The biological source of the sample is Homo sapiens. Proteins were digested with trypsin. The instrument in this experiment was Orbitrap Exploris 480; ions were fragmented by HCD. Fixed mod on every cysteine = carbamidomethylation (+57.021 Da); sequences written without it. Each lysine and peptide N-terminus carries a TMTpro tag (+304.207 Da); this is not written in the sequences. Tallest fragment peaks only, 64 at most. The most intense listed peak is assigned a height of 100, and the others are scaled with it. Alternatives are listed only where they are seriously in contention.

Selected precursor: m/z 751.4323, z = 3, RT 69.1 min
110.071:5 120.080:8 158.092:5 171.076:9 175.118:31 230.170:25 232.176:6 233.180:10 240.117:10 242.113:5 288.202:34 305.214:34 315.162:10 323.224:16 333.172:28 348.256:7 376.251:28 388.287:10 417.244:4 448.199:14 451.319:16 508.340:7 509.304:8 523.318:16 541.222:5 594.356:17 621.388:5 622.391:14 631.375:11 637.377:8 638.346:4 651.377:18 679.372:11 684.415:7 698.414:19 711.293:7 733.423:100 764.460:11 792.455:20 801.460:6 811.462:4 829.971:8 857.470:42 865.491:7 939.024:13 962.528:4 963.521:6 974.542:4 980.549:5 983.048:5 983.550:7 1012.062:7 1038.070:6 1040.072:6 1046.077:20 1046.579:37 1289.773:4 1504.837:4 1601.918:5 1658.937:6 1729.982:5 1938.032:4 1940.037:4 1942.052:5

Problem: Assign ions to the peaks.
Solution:
mz,ion
175.118,y1
288.202,y2
417.244,y3
631.375,y5
857.470,y7
1289.773,y8
1601.918,y11
801.460,y11++
1658.937,y12
829.971,y12++
1729.982,y13
865.491,y13++
939.024,y14++
376.251,b1
523.318,b2
594.356,b3
651.377,b4
963.521,b7
698.414,b8++
811.462,b10++
983.048,b13++
158.092,y1-NH3
792.455,y11-H2O++
974.542,b13-NH3++
348.256,a1
242.113,int GPS
120.080,immonium F
305.214,cleaved tag
983.550,b13++ isotope

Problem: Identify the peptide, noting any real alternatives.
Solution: AFAGPSQKPETIELR
Match confidence: 0.99

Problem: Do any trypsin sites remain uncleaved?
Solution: None present.

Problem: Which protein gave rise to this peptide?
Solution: Thrombospondin-4 (THBS4, P35443), residues 159 to 173.

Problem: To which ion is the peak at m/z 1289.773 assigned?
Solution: The peak at m/z 1289.773 comes from y8, that is, the last 8 residues (KPETIELR), charge 1+.